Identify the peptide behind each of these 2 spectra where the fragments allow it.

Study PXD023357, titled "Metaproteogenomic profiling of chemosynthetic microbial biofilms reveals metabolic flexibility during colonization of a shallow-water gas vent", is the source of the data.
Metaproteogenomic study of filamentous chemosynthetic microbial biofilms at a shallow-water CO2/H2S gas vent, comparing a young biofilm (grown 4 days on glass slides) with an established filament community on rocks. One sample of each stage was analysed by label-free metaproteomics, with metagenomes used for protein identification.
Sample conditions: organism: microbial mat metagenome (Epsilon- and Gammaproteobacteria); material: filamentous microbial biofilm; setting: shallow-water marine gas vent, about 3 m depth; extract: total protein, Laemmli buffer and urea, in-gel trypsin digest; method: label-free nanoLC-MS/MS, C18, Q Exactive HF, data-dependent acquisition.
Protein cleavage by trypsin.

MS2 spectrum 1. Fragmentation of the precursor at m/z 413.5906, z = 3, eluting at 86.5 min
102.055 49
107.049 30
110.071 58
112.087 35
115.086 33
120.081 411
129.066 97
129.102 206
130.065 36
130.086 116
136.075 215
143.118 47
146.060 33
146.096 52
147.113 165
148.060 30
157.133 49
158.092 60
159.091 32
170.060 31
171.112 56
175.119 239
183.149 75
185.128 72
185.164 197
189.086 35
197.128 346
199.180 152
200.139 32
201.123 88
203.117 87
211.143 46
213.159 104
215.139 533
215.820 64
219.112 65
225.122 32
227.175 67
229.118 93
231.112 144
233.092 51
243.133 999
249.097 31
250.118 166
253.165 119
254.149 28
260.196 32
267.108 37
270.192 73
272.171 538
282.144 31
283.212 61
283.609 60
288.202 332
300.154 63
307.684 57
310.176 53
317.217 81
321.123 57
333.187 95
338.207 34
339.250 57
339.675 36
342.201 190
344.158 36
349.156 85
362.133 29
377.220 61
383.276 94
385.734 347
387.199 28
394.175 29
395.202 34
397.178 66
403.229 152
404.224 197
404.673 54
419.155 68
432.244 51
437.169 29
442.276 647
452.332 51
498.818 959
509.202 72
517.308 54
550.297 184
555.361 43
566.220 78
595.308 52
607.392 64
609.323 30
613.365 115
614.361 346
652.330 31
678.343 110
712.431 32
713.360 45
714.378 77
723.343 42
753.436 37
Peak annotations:
175.119 y1
333.187 y3
404.224 y4
517.308 y5
614.361 y6
307.684 y6^2
385.734 y7^2
442.276 y8^2
498.818 y9^2
555.361 y10^2
243.133 b2
158.092 y1-17
387.199 y4-17
753.436 y7-17
377.220 y7-17^2
225.122 b2-18
338.207 b3-18
607.392 b5-18
102.055 a1
215.139 a2
129.066 internal AG
157.133 internal IA-28
183.149 internal PI-28
185.128 internal IA
199.180 internal IL-28
211.143 internal PI
227.175 internal IL
270.192 internal LR
383.276 internal LLR
112.087 imm. R-17
Best hit: EILLRPIAGTR [50%] / ELLLRPIAGTR [50%]
Mass alone cannot separate the I and L versions.

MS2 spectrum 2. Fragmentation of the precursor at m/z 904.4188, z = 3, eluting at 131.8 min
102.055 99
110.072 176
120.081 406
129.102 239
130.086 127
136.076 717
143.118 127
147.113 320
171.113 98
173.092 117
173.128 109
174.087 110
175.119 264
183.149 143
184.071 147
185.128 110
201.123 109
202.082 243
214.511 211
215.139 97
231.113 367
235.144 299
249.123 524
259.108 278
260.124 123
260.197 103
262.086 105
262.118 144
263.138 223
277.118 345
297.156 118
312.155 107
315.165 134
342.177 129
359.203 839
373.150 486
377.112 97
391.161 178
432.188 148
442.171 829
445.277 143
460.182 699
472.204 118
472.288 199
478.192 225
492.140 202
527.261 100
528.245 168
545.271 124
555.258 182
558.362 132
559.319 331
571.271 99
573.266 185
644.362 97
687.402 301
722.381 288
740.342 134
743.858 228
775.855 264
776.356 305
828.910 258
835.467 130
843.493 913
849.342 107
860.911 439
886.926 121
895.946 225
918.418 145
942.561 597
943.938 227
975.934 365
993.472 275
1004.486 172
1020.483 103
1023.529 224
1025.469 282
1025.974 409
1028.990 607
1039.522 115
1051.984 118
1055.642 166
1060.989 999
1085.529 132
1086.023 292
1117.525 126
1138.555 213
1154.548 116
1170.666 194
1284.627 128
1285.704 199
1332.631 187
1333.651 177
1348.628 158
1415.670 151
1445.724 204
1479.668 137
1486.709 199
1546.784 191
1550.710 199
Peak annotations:
175.119 y1
359.203 y3
472.288 y4
559.319 y5
722.381 y6
835.467 y7
1023.529 y9
1138.555 y10
1332.631 y12
1479.668 y13
740.342 y13^2
1550.710 y14
775.855 y14^2
860.911 y16^2
918.418 y17^2
975.934 y18^2
1025.469 y19^2
277.118 b2
391.161 b3
342.177 y3-17
1415.670 y13-64
1486.709 y14-64
743.858 y14-64^2
828.910 y16-64^2
943.938 y18-64^2
993.472 y19-64^2
259.108 b2-18
373.150 b3-18
102.055 a1
249.123 a2
110.072 imm. H
120.081 imm. F
136.076 imm. Y
776.356 y14^2 isotope
1025.974 y19^2 isotope
Best hit: EFNTIGVDDGIAM[Oxidation]GHDGMLYSLPSR [45%] / EFNTIGVDDGIAMGHDGM[Oxidation]LYSLPSR [45%] / EFNTIGVDDGIAMGH[Oxidation]DGMLYSLPSR [5%]
The site of the modification is ambiguous.